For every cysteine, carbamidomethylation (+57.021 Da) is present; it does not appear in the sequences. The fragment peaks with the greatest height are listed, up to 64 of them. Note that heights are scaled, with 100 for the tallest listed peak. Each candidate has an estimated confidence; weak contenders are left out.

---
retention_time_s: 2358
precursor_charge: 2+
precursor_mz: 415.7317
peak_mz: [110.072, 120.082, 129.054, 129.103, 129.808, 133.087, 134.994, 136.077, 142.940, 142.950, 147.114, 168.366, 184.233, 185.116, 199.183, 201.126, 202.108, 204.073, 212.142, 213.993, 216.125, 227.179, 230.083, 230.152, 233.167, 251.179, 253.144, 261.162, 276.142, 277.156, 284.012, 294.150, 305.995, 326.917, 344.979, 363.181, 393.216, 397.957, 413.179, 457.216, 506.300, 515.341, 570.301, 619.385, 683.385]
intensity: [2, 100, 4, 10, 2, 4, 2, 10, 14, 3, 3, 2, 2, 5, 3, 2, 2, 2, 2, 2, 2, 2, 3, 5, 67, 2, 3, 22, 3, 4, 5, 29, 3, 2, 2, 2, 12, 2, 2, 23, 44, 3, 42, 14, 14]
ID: FLLYM[Oxidation]K (confidence 99%)
Modified residues: oxidation on M5
Molecular formula: C41H63N7O9S
Monoisotopic mass: 829.4408 Da
Error: +9.7 ppm
Measured neutral mass: 829.449 Da
Order not shown by the fragments: none
Peak identities: 120.082 imm(F); 129.103 y1-H2O; 136.077 imm(Y); 147.114 y1; 199.183 internal-LL-CO; 227.179 internal-LL; 230.152 y2-CH4SO; 233.167 a2; 261.162 b2; 276.142 y2-H2O; 277.156 internal-LY; 294.150 y2; 393.216 y3-CH4SO; 457.216 y3; 506.300 y4-CH4SO; 570.301 y4; 619.385 y5-CH4SO; 683.385 y5

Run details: In terms of species, the sample is from Homo sapiens. Fragment ions were generated by HCD.